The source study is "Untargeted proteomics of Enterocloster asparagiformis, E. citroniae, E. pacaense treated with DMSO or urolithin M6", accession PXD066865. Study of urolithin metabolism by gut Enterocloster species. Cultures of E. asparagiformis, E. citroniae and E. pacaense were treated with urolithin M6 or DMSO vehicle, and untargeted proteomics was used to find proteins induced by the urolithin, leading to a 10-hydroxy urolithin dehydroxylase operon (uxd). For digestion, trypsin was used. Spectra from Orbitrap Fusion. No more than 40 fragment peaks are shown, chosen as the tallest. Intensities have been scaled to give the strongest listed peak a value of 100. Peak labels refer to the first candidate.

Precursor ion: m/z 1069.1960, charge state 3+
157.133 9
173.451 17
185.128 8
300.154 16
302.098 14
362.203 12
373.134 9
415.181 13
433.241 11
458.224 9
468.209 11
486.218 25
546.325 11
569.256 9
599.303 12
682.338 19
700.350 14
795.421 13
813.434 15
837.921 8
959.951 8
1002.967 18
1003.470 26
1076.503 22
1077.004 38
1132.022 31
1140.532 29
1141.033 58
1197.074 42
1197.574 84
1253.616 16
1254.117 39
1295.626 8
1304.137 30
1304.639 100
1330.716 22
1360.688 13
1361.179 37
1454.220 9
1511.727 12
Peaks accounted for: 157.133 -> a2, 185.128 -> b2, 300.154 -> b3, 302.098 -> internal-DGE, 362.203 -> y3, 373.134 -> internal-ADGE, 415.181 -> internal-DGEI, 433.241 -> y4, 458.224 -> a5, 468.209 -> b5-H2O, 486.218 -> b5, 546.325 -> y5, 599.303 -> b6, 682.338 -> b7-H2O, 700.350 -> b7, 795.421 -> b8-H2O, 813.434 -> b8, 1002.967 -> y18++, 1003.470 -> y18++ isotope, 1076.503 -> y19++, 1077.004 -> y19++ isotope, 1132.022 -> y20-NH3++, 1140.532 -> y20++, 1141.033 -> y20++ isotope, 1197.074 -> y21++, 1197.574 -> y21++ isotope, 1253.616 -> y22++, 1254.117 -> y22++ isotope, 1295.626 -> y23-NH3++, 1304.137 -> y23++, 1330.716 -> y12, 1360.688 -> y24++, 1361.179 -> y24++ isotope
Call: LADGEITLIQFSEDNNDPTKDLTELANTK
Probability correct: 0.90
Other contenders: -
Modifications: none
Formula: C137H221N35O53
Error: -0.4 ppm
Matched intensity: 82%
Bonds covered: 13 of 28
Taxon: [Clostridium] asparagiforme
Residues whose order the peaks leave open: L1-A2, G4-E5, S12-D17, P18-E24, N27-K29